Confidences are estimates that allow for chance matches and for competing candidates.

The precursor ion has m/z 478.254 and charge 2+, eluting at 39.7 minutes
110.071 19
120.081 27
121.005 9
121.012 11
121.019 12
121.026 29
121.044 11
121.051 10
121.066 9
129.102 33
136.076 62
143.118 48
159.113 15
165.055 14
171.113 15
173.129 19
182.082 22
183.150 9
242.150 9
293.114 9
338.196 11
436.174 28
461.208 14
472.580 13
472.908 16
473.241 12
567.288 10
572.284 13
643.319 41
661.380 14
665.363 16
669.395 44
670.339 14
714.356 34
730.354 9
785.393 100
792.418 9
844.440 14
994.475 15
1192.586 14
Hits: {"AVAAAAYYR": "99%"}
Bond coverage: 4 of 8; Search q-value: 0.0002; Source protein: mRNA decay activator protein ZFP36L2 (ZFP36L2, P47974); Residues: 385-393; Organism: Homo sapiens
Matched peaks: 136.076: imm. Y, 143.118: a2, 171.113: b2, 242.150: b3, 572.284: y4, 643.319: y5, 714.356: y6, 785.393: y7

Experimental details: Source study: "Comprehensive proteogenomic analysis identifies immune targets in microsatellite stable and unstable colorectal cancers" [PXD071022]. This sample is of Homo sapiens origin. Recorded for this sample: material: primary tumor tissue (colon); clinical group: colorectal adenocarcinoma; extract: HLA class I peptides (W6/32 immunoprecipitation). Enzyme field: none; sample not digested. Spectra from Orbitrap Ascend.